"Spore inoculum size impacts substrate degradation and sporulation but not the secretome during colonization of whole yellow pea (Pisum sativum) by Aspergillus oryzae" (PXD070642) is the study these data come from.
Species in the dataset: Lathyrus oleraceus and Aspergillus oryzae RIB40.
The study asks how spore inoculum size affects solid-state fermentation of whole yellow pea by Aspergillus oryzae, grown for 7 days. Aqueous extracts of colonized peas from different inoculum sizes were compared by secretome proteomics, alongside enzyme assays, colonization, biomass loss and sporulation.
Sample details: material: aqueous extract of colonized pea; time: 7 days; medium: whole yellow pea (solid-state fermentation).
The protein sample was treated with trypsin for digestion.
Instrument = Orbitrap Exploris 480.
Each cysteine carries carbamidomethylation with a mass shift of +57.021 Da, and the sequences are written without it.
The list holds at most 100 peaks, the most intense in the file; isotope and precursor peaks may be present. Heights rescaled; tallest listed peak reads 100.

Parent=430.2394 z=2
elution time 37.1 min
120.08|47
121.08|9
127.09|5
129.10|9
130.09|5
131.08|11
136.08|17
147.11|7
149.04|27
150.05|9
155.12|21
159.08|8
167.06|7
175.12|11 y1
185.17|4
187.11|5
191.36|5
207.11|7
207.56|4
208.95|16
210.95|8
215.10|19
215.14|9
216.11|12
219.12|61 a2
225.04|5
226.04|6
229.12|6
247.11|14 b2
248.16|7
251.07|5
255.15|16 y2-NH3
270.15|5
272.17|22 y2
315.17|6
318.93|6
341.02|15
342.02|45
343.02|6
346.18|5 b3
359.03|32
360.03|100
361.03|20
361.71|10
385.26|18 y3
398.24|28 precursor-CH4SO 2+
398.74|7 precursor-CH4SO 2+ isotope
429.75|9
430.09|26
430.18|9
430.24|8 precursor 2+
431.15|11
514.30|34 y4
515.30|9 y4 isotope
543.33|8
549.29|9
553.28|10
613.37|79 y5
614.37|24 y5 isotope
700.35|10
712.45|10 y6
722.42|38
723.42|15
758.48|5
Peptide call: M(+15.99)VVEIPR
Match probability: 99%
Lower-ranked matches: none
Modified residues: oxidation on M1 | Elemental formula: C37H66N10O11S | Share of listed intensity explained: 33% | Cleavages seen: 6 of 6 | Source protein: inorganic diphosphatase (AO090005001436, Q2UQ07) | Location: 156-162 | Organism: Aspergillus oryzae | Cleavage: one end was not made by the enzyme